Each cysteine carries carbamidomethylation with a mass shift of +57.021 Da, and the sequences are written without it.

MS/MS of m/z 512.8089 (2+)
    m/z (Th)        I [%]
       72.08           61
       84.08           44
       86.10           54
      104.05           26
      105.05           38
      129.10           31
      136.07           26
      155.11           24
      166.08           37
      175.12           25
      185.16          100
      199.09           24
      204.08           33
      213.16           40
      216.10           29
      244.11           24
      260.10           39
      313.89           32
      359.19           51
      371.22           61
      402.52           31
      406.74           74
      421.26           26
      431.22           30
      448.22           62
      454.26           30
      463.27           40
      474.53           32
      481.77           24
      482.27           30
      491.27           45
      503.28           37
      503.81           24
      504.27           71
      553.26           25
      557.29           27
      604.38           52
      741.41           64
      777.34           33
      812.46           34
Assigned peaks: {"y6": 604.38, "y7": 741.41, "y7 2+": 371.22, "y8": 812.46, "y8 2+": 406.74, "y9 2+": 463.27, "b2": 213.16, "b4": 421.26, "y1-H2O": 129.10, "a2": 185.16, "prec-H2O 2+": 503.81, "immonium V": 72.08, "immonium K-NH3": 84.08, "immonium L/I": 86.10}
Sequence: VLAHSGLSLK
Confidence: probable, 90%
PTMs: none | Formula: C46H81N13O13 | Theoretical neutral mass: 1023.6077 Da | Precursor mass error: -4.3 ppm | Intensity explained: 44% | Bond coverage: 4 of 9 | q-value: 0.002 | Protein match: phosphoribosylformylglycinamidine cyclo-ligase (L484_004901, W9R3S0) | Stretches of unproven order: S5-K10

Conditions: Origin (species): Morus alba. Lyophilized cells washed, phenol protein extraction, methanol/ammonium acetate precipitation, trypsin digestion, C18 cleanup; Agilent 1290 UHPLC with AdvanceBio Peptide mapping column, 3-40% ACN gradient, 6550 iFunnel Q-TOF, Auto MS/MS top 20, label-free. Experimental condition: material: suspension culture cells; extract: total protein, phenol extraction, tryptic digest. Enzymatic digestion was performed using trypsin. The measurements used 6550 iFunnel Q-TOF LC/MS as the mass spectrometer and CID for fragmentation.